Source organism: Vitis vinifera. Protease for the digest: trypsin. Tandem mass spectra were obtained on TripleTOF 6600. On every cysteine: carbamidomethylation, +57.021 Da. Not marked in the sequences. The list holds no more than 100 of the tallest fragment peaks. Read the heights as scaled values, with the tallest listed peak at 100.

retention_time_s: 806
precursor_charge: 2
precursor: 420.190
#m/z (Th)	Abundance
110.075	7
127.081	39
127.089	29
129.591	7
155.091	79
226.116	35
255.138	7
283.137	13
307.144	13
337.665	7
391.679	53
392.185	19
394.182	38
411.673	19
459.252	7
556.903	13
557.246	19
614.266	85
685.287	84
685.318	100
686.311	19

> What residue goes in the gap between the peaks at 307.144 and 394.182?
It works out to 87.038, which fits serine (S) (residue mass 87.032).

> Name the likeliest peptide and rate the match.
GPAGYSCK (0.99)

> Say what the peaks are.
  127.09 a2
  226.12 b3
  283.14 b4
  307.14 y2
  391.68 y7(2+)
  392.19 y7(2+)+i
  394.18 y3
  411.67 p-17(2+)
  557.25 y4
  614.27 y5
  685.29 y6

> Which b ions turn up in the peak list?
b3 and b4.

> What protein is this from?
Cupin type-1 domain-containing protein (VIT_09s0002g01310, F6HXW8), residues 32 to 39; it is shared, with other genes numbering 14.

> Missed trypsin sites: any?
Missed cleavages: none.